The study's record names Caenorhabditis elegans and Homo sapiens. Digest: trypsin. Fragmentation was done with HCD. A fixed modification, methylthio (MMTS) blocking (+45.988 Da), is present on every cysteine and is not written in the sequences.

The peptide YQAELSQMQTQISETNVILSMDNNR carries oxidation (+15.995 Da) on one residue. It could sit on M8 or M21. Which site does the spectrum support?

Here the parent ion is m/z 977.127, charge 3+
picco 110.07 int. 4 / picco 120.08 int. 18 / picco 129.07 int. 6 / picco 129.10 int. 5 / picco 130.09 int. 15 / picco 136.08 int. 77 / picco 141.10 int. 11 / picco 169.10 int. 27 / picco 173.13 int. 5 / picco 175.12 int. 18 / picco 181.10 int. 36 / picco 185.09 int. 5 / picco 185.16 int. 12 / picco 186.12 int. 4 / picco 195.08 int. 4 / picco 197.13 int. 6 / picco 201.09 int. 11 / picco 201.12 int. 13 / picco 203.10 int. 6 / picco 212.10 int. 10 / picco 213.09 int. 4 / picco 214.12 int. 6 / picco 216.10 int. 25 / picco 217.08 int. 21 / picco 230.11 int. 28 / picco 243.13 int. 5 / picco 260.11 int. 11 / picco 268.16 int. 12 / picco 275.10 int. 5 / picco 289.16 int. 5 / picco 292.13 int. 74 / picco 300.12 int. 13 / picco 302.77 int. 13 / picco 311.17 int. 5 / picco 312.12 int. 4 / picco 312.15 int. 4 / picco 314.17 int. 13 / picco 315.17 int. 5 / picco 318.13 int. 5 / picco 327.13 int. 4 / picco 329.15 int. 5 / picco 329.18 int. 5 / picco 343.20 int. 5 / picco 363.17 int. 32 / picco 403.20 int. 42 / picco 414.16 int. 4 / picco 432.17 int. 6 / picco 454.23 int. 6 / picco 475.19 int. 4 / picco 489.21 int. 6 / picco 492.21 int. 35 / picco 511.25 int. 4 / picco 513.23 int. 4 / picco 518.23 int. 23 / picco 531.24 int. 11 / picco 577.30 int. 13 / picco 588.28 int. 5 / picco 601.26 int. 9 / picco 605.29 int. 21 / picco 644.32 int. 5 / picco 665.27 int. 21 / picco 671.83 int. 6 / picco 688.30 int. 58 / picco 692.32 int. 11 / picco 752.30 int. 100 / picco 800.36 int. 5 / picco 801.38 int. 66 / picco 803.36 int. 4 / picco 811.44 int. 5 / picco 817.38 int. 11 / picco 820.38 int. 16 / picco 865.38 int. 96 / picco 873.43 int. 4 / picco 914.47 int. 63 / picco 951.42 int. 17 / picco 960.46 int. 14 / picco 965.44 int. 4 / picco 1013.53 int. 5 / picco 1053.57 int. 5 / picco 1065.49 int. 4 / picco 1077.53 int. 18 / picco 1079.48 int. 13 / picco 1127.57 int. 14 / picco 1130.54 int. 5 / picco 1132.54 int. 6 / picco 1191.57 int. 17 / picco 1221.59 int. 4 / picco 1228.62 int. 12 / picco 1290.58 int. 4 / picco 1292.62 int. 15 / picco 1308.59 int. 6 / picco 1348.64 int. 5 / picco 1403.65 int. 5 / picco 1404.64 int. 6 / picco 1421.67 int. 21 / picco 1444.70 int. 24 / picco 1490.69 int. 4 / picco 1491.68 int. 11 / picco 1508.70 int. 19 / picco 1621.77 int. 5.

The signal assigned to y5 at 665.27, y6 at 752.30 and y7 at 865.38 is compatible with M21 and not with M8. It is on M21, making the peptide YQAELSQMQTQISETNVILSM[Oxidation]DNNR.

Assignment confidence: very high, 99%
Matched peaks: y1 = 175.12; y2 = 289.16; y3 = 403.20; y4 = 518.23; y5 = 665.27; y6 = 752.30; y7 = 865.38; y9 = 1077.53; y10 = 1191.57; y11 = 1292.62; b2 = 292.13; b3 = 363.17; b4 = 492.21; b5 = 605.29; b6 = 692.32; b7 = 820.38; b8 = 951.42; b9 = 1079.48; b11 = 1308.59; b12 = 1421.67; b13 = 1508.70; y5-CH4SO = 601.26; y6-CH4SO = 688.30; y7-CH4SO = 801.38; y8-CH4SO = 914.47; y8-H2O = 960.46; y9-CH4SO = 1013.53; y10-CH4SO = 1127.57; y11-CH4SO = 1228.62; y13-CH4SO = 1444.70; b2-NH3 = 275.10; b7-NH3 = 803.36; b11-H2O = 1290.58; b12-H2O = 1403.65; b12-NH3 = 1404.64; b13-H2O = 1490.69; b13-NH3 = 1491.68; a5 = 577.30; internal-LS-CO = 173.13; internal-NV-CO = 186.12; internal-AE = 201.09; internal-LS = 201.12; internal-QT-H2O = 212.10; internal-NV = 214.12; internal-SQ = 216.10; internal-SE = 217.08; internal-QT = 230.11; internal-EL = 243.13; internal-QM = 260.11; internal-SET-H2O = 300.12; internal-LSQ-H2O = 311.17; internal-AEL = 314.17; internal-TNV = 315.17; internal-SET = 318.13; internal-QAE = 329.15; internal-LSQ = 329.18; internal-TQI = 343.20; internal-SETN = 432.17; internal-SQMQ = 475.19; internal-QMQT = 489.21; Y immonium = 136.08